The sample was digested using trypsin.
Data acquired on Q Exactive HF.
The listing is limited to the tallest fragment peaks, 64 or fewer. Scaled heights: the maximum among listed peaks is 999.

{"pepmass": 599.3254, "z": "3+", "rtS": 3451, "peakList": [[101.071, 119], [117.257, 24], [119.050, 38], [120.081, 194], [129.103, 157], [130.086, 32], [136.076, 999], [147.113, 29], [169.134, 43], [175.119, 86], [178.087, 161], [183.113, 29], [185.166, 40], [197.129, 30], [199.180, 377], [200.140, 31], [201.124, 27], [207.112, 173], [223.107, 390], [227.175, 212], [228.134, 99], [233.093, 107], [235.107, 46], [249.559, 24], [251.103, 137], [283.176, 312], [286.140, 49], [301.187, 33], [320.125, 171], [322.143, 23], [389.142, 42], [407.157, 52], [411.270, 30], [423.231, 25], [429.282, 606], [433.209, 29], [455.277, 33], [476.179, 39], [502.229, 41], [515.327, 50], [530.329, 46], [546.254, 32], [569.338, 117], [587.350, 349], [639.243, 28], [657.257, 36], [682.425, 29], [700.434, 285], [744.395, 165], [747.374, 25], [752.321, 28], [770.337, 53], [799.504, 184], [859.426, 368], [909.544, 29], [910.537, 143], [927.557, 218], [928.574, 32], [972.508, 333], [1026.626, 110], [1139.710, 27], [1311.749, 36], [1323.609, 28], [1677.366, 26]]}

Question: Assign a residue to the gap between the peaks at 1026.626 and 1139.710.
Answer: That is a gap of 113.084, so it matches leucine or isoleucine (L/I) (residue mass 113.084).

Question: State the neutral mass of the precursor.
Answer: Taking the proton mass 1.00728 off the m/z and then multiplying by 3 gives 1794.954 Da.

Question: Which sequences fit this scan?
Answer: YSSFGDLVQVLGTPGKK
P(correct): 0.99
Alternative assignments: none

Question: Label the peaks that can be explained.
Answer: y1 at 147.113, y4 at 429.282, y5 at 530.329, y6 at 587.350, y7 at 700.434, y8 at 799.504, y9 at 927.557, y10 at 1026.626, y11 at 1139.710, y13 at 1311.749, b2 at 251.103, b6 at 657.257, b7 at 770.337, y1-H2O at 129.103, y1-NH3 at 130.086, y4-H2O at 411.270, y6-H2O at 569.338, y7-H2O at 682.425, y9-H2O at 909.544, y9-NH3 at 910.537, y9-H2O++ at 455.277, b2-H2O at 233.093, b3-H2O at 320.125, b6-H2O at 639.243, b7-H2O at 752.321, a2 at 223.107, int VQ-CO at 200.140, int SF-CO at 207.112, int VQ at 228.134, int SF at 235.107, int PGK at 283.176, int GDL at 286.140, int SFGD at 407.157, int FGDL at 433.209, imm(Q) at 101.071, imm(F) at 120.081, imm(Y) at 136.076

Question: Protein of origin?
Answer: NHL repeat-containing protein 3 (NHLRC3, Q5JS37), residues 138 to 154.

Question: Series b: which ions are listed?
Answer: b2, b6 and b7.

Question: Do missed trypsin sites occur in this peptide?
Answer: 1; cleavage was missed after K16.